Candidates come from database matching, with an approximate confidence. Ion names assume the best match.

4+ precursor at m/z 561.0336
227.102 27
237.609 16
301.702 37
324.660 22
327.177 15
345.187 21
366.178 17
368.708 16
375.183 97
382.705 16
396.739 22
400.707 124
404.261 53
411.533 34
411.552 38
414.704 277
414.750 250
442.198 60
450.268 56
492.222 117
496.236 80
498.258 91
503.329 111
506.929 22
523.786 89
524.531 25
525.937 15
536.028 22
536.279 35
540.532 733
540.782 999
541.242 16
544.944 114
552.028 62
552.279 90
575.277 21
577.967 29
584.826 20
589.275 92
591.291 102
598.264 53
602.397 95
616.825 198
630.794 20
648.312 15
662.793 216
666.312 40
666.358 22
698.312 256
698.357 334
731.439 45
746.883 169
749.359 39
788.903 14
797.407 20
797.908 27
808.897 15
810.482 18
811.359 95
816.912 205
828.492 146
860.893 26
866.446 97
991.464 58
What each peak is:
internal PE 227.102
b4-H2O 2+ 237.609
y5 2+ 301.702
b6 2+ 324.660
b3-H2O 327.177
b3 345.187
b7-H2O 2+ 366.178
b7 2+ 375.183
y3 404.261
y10 3+ 411.552
b8-H2O 2+ 414.704
y7 2+ 414.750
y8 2+ 450.268
b4 492.222
b9-H2O 2+ 496.236
y12 3+ 498.258
y4 503.329
y9 2+ 523.786
y10-CH4SO 2+ 584.826
b10-H2O 2+ 589.275
b5 591.291
y5 602.397
y10 2+ 616.825
b6 648.312
b11-H2O 2+ 662.793
y11-CH4SO 2+ 666.358
b12-H2O 2+ 698.312
y11 2+ 698.357
y6 731.439
y12 2+ 746.883
b7 749.359
y13 2+ 797.407
y13 2+ isotope 797.908
y7-H2O 810.482
b14-H2O 2+ 811.359
y14-H2O 2+ 816.912
y7 828.492
b15-H2O 2+ 860.893
y15-H2O 2+ 866.446
b9-H2O 991.464
Call: RSTM(+15.99)VGTPYWM(+15.99)APEVVTRK
ID confidence: 0.99
Molecular formula: C98H157N27O29S2
Theoretical neutral mass: 2240.1082 Da
Bonds covered: 14 of 18
Measured neutral mass: 2240.105 Da

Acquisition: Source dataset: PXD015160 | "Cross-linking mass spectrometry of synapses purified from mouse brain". Taxon: Mus musculus. Cross-linking mass spectrometry of mouse hippocampal synaptosomes cross-linked with DSSO to map synaptic protein complexes. Three biologically independent replicates were analysed, each fractionated by strong cation exchange. Sample details: material: hippocampal synaptosomes; treatment: DSSO cross-linking. Cleaved with trypsin. Spectra were acquired by CID fragmentation; the instrument was LTQ Orbitrap.